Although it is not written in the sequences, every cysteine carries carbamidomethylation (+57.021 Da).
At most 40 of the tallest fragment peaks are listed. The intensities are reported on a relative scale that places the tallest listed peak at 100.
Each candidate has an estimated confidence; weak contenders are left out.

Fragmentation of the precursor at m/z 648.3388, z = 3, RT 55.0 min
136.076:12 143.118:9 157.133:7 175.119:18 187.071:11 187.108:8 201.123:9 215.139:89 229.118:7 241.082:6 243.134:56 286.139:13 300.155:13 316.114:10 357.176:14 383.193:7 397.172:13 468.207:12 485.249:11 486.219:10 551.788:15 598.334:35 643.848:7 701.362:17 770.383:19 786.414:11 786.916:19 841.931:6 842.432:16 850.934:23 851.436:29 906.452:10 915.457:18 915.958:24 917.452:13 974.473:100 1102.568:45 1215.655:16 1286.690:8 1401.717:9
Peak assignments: 175.119 = y1, 485.249 = y3, 598.334 = y4, 770.383 = y6, 917.452 = y7, 974.473 = y8, 1102.568 = y9, 551.788 = y9 2+, 1215.655 = y10, 1286.690 = y11, 643.848 = y11 2+, 1401.717 = y12, 701.362 = y12 2+, 786.414 = y14 2+, 850.934 = y15 2+, 915.457 = y16 2+, 243.134 = b2, 841.931 = y15-H2O 2+, 906.452 = y16-H2O 2+, 215.139 = a2, 187.071 = int. EG, 201.123 = int. ID-CO, 229.118 = int. ID, 286.139 = int. GID, 300.155 = int. EGI, 316.114 = int. EEG, 357.176 = int. GIDA, 136.076 = immonium Y, 786.916 = y14 2+ isotope, 851.436 = y15 2+ isotope, 915.958 = y16 2+ isotope
Plausible peptides:
1) IEEGIDALKGFGDIFYR (very strong)
Calculated mass: 1941.9836 Da
Precursor mass error: +5.6 ppm
Share of listed intensity explained: 89%
Bond coverage: 13 of 16
From protein: Carboxyl transferase (Cthe_0699, A3DDA5)
Position in protein: 135-151
Taxon: Acetivibrio thermocellus
Order not shown by the fragments: G4-I5, G12-D13, F15-Y16

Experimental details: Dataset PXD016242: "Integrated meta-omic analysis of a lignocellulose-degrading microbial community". Experimental condition: organism: SEM1b microbial consortium (Ruminiclostridium thermocellum, Coprothermobacter proteolyticus, Methanothermobacter thermautotrophicus and others); material: cells from culture; medium: spruce cellulose medium; time: 23 h. Peptides were produced with trypsin as the protease. Mass spectrometer Q Exactive, fragmentation HCD.